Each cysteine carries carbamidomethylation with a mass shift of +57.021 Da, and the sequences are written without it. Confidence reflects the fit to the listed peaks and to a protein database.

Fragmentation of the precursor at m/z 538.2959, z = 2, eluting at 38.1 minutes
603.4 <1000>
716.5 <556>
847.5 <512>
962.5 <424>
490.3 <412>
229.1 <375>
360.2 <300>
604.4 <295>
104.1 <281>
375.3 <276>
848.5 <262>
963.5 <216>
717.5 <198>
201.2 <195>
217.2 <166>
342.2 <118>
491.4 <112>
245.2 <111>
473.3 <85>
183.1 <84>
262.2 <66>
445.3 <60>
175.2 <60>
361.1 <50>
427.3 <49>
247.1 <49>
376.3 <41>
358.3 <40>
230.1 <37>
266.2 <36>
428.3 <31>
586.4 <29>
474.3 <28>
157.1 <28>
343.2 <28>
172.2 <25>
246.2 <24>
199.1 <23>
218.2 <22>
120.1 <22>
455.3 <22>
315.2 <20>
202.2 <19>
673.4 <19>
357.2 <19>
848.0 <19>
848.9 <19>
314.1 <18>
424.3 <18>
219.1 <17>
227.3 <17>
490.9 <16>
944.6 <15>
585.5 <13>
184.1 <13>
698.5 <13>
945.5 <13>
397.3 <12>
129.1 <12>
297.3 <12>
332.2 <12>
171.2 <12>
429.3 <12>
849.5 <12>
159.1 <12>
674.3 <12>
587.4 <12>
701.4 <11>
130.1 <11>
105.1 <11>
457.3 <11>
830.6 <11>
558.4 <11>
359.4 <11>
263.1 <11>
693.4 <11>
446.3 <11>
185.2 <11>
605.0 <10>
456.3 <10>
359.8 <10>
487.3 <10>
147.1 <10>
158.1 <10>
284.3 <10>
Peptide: LDMLLDLSR
Match probability: 99%
Other possibilities: none
Modified residues: none; Theoretical neutral mass: 1074.5743 Da; Error: +2.7 ppm; Organism: Nitrosopumilus maritimus; Precursor neutral mass: 1074.577 Da
Fragment matches:
* 603.4 = y5
* 716.5 = y6
* 847.5 = y7
* 962.5 = y8
* 490.3 = y4
* 229.1 = b2
* 360.2 = b3
* 604.4 = y5 iso1
* 104.1 = immonium M
* 375.3 = y3
* 963.5 = y8 iso1
* 717.5 = y6 iso1
* 201.2 = a2
* 342.2 = b3-H2O
* 245.2 = y2-NH3
* 473.3 = b4
* 262.2 = y2
* 445.3 = a4
* 175.2 = y1
* 361.1 = b3 iso1
* 376.3 = y3 iso1
* 358.3 = y3-NH3
* 474.3 = b4 iso1
* 157.1 = y1-H2O
* 455.3 = b4-H2O
* 359.4 = y3-NH3 iso1

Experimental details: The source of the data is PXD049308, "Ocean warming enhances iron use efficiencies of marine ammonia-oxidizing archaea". The sample under study is from Nitrosopumilus maritimus SCM1. Sample conditions: strain: SCM1; material: whole cells; medium: trace metal clean medium with 1 mM ammonia. The digestion used trypsin. The measurements were made on Orbitrap Fusion. Low-resolution MS/MS; allow 0.5 m/z on fragment masses.